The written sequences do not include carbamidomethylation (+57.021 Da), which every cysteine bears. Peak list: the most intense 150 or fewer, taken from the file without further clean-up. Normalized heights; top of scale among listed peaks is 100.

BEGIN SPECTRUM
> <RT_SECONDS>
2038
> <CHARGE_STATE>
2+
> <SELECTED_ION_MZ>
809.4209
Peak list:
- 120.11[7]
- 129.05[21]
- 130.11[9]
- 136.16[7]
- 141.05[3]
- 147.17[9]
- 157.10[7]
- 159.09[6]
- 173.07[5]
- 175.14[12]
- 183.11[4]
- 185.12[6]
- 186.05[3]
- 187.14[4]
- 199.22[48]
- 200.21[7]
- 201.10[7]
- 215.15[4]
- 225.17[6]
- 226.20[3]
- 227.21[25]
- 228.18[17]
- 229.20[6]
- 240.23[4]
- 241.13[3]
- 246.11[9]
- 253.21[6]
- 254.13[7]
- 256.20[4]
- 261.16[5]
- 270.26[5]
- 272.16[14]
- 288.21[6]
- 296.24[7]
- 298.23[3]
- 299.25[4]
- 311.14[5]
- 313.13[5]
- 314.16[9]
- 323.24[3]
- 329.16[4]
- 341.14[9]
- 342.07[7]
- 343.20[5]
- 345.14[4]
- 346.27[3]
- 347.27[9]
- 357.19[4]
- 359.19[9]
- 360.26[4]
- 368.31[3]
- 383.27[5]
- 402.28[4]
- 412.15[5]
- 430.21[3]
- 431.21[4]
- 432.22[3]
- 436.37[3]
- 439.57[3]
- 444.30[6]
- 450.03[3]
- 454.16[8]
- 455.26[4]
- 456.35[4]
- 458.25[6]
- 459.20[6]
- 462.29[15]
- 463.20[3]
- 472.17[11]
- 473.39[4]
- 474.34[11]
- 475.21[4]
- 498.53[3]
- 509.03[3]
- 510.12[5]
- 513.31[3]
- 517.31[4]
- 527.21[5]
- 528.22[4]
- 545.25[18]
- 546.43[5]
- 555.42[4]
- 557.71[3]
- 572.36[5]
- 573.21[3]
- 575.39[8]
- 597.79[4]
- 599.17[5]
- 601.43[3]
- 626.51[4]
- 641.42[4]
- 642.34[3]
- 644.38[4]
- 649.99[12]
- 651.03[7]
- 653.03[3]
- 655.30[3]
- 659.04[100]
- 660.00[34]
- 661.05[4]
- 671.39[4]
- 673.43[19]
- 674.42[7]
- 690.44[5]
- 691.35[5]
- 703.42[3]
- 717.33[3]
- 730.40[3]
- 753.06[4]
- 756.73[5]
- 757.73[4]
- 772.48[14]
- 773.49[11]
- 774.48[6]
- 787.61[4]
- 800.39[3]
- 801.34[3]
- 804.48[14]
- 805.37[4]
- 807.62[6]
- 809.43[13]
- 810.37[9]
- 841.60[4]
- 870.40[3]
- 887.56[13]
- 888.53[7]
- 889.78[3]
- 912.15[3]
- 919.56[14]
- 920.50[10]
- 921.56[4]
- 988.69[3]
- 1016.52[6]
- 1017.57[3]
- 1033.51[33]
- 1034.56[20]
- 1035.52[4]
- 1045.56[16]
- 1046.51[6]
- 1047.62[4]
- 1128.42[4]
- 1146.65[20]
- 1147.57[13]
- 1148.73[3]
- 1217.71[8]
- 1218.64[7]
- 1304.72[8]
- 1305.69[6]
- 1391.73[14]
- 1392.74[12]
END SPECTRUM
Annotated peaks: 147.17 [y1 +K]; 347.27 [y3 +SI]; 462.29 [y4 +D]; 575.39 [y5 +I]; 690.44 [y6 +D]; 804.48 [y7 +N]; 919.56 [y8 +D]; 1033.51 [y9 +N]; 1146.65 [y10 +L]; 1217.71 [y11 +A]; 1304.72 [y12 +S]; 1391.73 [y13 +S]; 227.21 [b2 +LL]; 314.16 [b3 +S]; 673.43 [y6-NH3]; 1016.52 [y9-NH3]; 296.24 [b3-H2O]; 383.27 [b4-H2O]; 199.22 [a2]; 463.20 [y4 M+1]; 674.42 [y6-NH3 M+1]; 805.37 [y7 M+1]; 920.50 [y8 M+1]; 1017.57 [y9-NH3 M+1]; 1034.56 [y9 M+1]; 1147.57 [y10 M+1]; 1218.64 [y11 M+1]; 1305.69 [y12 M+1]; 1392.74 [y13 M+1]
Best match: LLSSALNDNDIDSIK
Confidence in the match: 99%
Also possible: -
PTMs: none
Molecular formula: C68H116N18O27
Error: +0.9 ppm
Explained intensity: 31%
Backbone bonds with an ion: 12 of 14
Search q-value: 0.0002
Order taken from the database: S13-I14

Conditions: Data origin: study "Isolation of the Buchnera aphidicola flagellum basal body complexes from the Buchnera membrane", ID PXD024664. The sample under study is from Buchnera aphidicola str. APS (Acyrthosiphon pisum). Sample conditions: strain: APS (symbiont of Acyrthosiphon pisum); material: Buchnera cells isolated from pea aphids; host: Acyrthosiphon pisum line LSR1, 4th instar. Protein digestion was performed with trypsin. Analysis was carried out on Orbitrap Fusion. MS2 resolution: low (0.5 m/z tolerance).